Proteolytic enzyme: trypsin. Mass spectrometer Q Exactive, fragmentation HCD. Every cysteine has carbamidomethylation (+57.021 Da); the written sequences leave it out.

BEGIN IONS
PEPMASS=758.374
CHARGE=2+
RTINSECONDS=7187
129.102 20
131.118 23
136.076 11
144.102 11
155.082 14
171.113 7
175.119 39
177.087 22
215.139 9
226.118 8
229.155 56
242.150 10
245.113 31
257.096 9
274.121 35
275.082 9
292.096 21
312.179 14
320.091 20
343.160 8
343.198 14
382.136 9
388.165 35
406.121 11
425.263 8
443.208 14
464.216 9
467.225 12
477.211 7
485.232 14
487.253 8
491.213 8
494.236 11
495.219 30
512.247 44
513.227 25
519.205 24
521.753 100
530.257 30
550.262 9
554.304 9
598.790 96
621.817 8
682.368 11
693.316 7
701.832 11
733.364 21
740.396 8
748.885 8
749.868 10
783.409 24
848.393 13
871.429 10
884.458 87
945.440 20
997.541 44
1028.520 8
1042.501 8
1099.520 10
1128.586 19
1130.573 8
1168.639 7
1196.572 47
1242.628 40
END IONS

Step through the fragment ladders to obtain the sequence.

In neutral form, the 2+ precursor at m/z 758.374 has a mass of 1514.733 Da.

y series (read from the C-terminus; start 19.018, water plus a proton):
y1 175.119: +156.101 = R
y2 312.179: +137.060 = H
y3 425.263: +113.084 = L/I
y4 554.304: +129.041 = E
y5 682.368: +128.064 = Q
y6 783.409: +101.041 = T
y7 884.458: +101.049 = T
y8 997.541: +113.083 = L/I
y9 1128.586: +131.045 = M
y10 1242.628: +114.042 = N
What is left from the last y ion to MH+: 273.11 = tentatively C(+57.02) + L/I, or S + W, order unknown

Stepping through the b ions from the N-terminus, beginning from a proton (1.007):
b2 274.121: +273.114 = tentatively C(+57.02) + L/I, or S + W, order unknown
b3 388.165: +114.044 = N
b4 519.205: +131.040 = M

Reading, N- to C-terminus: [gap 273.114]NMLTTQELHR (unresolved stretches are given as masses). I and L are not distinguished.

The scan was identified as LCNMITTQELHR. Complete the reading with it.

Gap 273.114 -> LC(+57.02) (273.115)
Calculated mass 1514.733 Da; observed 1514.733 Da.

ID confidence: firm, 99%
Fragment assignments: 175.119 y(1), 312.179 y(2), 425.263 y(3), 554.304 y(4), 682.368 y(5), 783.409 y(6), 884.458 y(7), 997.541 y(8), 1128.586 y(9), 1242.628 y(10), 621.817 y(10)^2, 701.832 y(11)^2, 274.121 b(2), 388.165 b(3), 519.205 b(4), 693.316 y(11)-NH3^2, 491.213 a(4), 749.868 prec-NH3^2, 406.121 internal CNM